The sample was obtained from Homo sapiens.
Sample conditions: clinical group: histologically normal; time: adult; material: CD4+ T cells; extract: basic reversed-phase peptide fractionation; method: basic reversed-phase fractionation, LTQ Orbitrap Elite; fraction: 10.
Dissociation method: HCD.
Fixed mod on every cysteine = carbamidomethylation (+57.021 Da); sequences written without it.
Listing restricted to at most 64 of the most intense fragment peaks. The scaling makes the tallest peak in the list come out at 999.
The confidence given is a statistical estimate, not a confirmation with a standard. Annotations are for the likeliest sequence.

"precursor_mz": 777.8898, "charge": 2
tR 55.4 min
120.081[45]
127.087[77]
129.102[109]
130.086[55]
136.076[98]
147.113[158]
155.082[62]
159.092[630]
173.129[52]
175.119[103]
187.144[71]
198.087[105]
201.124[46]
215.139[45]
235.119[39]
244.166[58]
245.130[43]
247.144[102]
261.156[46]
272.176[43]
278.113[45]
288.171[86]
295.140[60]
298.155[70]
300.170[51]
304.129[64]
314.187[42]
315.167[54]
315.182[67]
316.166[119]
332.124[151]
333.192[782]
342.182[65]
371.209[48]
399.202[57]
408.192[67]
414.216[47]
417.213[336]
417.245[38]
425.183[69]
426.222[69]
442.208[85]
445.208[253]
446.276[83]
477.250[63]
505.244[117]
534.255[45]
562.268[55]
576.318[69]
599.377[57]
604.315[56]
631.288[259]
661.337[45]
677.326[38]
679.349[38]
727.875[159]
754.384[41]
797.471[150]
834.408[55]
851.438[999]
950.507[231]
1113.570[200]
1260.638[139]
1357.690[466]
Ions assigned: 851.438 [y(7)], 1357.690 [y(11)], 417.213 [y(7)-18^2], 950.507 [y(8)], 1113.570 [y(9)], 727.875 [y(12)^2], 1260.638 [y(10)], 505.244 [b(9)^2], 198.087 [b(2)], 175.119 [y(1)], 136.076 [Imm-Y], 442.208 [b(4)], 426.222 [y(7)^2], 408.192 [internal-PFY], 342.182 [internal-PPF], 295.140 [b(3)], 604.315 [internal-PPFYV], 834.408 [y(7)-17], 414.216 [a(4)], 120.081 [Imm-F], 245.130 [internal-PF], 754.384 [y(6)], 235.119 [internal-PH], 677.326 [internal-PHAEIE], 417.245 [y(3)], 679.349 [y(11)^2]
Possible identities:
- (carb)-GPPFYVPHAEIER [99%]
Calculated monoisotopic mass: 1553.7627 Da
Error: +1.5 ppm
Cleavages seen: 10 of 12
From protein: Thiopurine S-methyltransferase (TPMT, P51580)
Residues: 194-206
Neutral mass: 1553.765 Da
Stretches of unproven order: H8-A9, I11-E12